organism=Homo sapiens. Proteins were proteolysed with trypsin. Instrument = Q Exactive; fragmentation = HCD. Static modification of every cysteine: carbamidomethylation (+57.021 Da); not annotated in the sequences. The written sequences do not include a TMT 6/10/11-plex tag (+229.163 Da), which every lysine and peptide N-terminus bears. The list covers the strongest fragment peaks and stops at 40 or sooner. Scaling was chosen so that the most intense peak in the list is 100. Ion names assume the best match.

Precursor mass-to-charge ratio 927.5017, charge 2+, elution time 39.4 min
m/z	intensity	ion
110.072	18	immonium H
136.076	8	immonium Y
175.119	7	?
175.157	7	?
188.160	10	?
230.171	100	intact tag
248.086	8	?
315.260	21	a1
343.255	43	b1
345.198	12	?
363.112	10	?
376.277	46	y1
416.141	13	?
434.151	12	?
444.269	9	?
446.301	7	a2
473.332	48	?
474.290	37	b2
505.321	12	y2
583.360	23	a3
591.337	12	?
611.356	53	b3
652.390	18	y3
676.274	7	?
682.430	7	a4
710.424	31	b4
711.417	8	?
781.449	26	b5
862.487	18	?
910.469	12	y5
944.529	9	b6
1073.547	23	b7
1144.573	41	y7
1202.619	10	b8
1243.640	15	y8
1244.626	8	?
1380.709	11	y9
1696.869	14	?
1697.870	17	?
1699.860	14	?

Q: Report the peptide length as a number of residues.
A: Number of residues: 11.

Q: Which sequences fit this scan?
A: LMHVAYEEFEK
Confidence in the match: 0.99
Alternative assignments: none close

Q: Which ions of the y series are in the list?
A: y1, y2, y3, y5, y7, y8 and y9.

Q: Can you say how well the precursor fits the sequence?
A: The error is +4.8 ppm relative to the theoretical m/z of 927.4972.